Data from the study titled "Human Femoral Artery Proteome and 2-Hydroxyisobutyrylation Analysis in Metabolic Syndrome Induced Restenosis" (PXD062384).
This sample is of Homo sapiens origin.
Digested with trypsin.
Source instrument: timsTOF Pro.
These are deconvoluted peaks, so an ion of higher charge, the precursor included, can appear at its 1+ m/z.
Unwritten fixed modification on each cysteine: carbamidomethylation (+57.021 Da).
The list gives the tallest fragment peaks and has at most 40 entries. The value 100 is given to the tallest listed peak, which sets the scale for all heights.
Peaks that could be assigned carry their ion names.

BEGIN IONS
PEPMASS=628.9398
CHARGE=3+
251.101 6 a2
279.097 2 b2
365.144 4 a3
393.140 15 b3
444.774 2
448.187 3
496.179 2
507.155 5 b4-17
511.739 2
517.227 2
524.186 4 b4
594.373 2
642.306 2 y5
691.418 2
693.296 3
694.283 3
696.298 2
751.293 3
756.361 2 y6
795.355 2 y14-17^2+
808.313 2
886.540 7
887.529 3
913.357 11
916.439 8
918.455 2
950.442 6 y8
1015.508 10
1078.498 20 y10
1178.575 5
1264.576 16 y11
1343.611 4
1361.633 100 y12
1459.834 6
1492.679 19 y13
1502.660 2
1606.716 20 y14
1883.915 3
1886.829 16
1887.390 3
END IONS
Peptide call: N(+0.98)YNMPWGAGHNHCLGR - fairly high, 85% / NYN(+0.98)MPWGAGHNHCLGR - very low, 5%
Too few site-determining ions to place the modification firmly.
PTMs: deamidation on N1 | Theoretical neutral mass: 1883.7944 Da | Error: +1.7 ppm | Intensity explained: 67% | Backbone bonds with an ion: 8 of 15 | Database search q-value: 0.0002 | Precursor neutral mass: 1883.798 Da